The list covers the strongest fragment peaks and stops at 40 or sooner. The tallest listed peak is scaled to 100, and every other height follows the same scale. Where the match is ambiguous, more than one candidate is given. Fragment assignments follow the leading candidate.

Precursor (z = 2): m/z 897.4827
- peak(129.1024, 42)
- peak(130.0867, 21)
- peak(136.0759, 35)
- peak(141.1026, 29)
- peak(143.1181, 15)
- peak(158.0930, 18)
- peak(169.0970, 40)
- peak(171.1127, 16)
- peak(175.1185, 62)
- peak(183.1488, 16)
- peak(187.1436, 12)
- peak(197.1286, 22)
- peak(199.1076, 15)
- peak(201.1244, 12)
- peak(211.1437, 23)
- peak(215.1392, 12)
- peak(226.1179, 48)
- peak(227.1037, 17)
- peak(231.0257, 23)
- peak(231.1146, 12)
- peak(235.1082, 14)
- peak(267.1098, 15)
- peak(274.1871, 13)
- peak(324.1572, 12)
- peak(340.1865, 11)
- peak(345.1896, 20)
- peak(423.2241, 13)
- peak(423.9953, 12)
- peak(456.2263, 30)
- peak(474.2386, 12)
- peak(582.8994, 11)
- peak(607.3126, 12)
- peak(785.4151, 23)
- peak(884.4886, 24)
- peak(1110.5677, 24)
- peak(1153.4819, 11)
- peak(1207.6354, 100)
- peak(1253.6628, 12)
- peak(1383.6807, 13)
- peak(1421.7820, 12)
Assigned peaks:
175.1185  y1+
785.4151  y7+
884.4886  y8+
1110.5677  y10+
1207.6354  y11+
1421.7820  y13+
169.0970  b2+
226.1179  b3+
474.2386  b5+
158.0930  y1-NH3+
456.2263  b5-H2O+
141.1026  a2+
183.1488  internal-LP-CO
187.1436  internal-TL-CO
197.1286  internal-VP
199.1076  internal-PE-CO
201.1244  internal-SL
211.1437  internal-LP
215.1392  internal-TL
227.1037  internal-PE
324.1572  internal-PPE
423.2241  internal-PPEV
607.3126  internal-PPEVPS
Best candidate: PAGFTLPPEVPSPESLR, probability 99%
Modified residues: none; Share of listed intensity explained: 66%; Bonds covered: 9 of 16; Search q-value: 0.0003; Taxon: Chlamydomonas reinhardtii; Precursor neutral mass: 1792.951 Da; Peptide ends: one end was not made by the enzyme; Stretches of unproven order: P1-A2, P8-E9, P11-L16

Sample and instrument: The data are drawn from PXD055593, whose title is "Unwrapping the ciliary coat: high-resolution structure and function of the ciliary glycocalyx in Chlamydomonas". Sample organism: Chlamydomonas reinhardtii. The sample: strain: M32; genotype: wild type; material: isolated cilia. Proteins were subjected to digestion with trypsin. Fragmentation was carried out by HCD, with Q Exactive HF as the instrument.